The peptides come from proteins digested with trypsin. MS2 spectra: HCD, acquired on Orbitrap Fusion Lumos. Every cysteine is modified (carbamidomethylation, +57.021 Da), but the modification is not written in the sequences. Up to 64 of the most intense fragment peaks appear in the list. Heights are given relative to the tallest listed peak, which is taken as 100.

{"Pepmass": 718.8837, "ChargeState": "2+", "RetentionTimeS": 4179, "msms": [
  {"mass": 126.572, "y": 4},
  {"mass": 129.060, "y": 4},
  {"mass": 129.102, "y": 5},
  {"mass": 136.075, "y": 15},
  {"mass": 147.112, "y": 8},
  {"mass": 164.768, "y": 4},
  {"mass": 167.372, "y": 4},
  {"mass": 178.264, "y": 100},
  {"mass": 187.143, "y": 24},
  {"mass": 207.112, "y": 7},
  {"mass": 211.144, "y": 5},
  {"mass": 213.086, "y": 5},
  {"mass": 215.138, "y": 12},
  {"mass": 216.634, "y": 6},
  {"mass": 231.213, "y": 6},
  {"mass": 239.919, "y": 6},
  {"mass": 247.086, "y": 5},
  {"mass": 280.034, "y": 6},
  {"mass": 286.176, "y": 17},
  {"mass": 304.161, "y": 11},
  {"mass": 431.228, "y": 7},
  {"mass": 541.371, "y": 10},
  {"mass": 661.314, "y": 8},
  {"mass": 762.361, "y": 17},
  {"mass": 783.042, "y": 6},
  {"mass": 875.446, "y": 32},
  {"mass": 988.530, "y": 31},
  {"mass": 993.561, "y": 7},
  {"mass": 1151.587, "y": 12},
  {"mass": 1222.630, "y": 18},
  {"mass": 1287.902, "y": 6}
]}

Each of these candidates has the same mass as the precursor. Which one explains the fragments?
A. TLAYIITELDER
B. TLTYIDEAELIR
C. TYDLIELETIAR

Result: A, TLAYIITELDER. Matches among the b and y ions: 9 for A, 2 for B and 0 for C.

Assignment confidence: 99%
Fragment matches:
136.075 → Y immonium
187.143 → a2
215.138 → b2
286.176 → b3
304.161 → y2
431.228 → b4-H2O
661.314 → y5
762.361 → y6
875.446 → y7
988.530 → y8
1151.587 → y9
1222.630 → y10